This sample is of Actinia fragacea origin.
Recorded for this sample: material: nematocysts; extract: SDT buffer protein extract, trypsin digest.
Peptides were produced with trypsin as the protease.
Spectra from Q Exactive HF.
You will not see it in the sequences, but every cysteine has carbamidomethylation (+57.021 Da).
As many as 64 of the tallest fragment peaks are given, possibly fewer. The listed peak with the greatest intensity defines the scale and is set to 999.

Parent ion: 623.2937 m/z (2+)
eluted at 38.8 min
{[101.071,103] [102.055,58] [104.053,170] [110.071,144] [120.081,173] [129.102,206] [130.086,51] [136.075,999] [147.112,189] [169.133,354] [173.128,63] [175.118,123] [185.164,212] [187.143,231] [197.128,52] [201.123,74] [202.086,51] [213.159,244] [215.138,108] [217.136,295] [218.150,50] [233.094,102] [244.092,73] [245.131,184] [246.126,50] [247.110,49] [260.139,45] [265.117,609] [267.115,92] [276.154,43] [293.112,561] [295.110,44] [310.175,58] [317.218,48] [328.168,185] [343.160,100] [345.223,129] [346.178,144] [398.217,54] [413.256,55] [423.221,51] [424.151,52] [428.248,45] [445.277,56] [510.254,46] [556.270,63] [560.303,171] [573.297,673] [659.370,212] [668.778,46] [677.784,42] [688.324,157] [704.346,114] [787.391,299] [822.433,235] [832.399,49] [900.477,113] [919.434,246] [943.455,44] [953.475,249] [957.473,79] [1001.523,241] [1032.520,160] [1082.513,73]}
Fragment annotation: 147.112 [y1 +K] | 218.150 [y2 +A] | 317.218 [y3 +V] | 445.277 [y4 +Q] | 560.303 [y5 +D] | 659.370 [y6 +V] | 822.433 [y7 +Y] | 953.475 [y8 +M] | 1082.513 [y9 +E] | 293.112 [b2 +YE] | 424.151 [b3 +M] | 129.102 [y1-H2O] | 130.086 [y1-NH3] | 201.123 [y2-NH3] | 428.248 [y4-NH3] | 265.117 [a2] | 343.160 [internal VDQ] | 101.071 [Imm-Q] | 102.055 [Imm-E] | 104.053 [Imm-M] | 136.075 [Imm-Y]
Likeliest peptide: YEMYVDQVAK, 99%
Modified residues: none | Molecular formula: C56H84N12O18S | Error: -1.5 ppm | Matched intensity: 43% | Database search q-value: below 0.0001 | Protein: PH domain-containing protein DDB_G0267786-like (LOC116298227, A0A6P8IC33) | Protein positions: 551-560 | Precursor neutral mass: 1244.573 Da | Residues whose order the peaks leave open: none
Probably co-isolated: LMTIVDPNNTK [z=2] - 245.131 [b2] | 346.178 [b3] | 573.297 [y5] | 688.324 [y6] | 787.391 [y7] | 900.477 [y8] | 1001.523 [y9]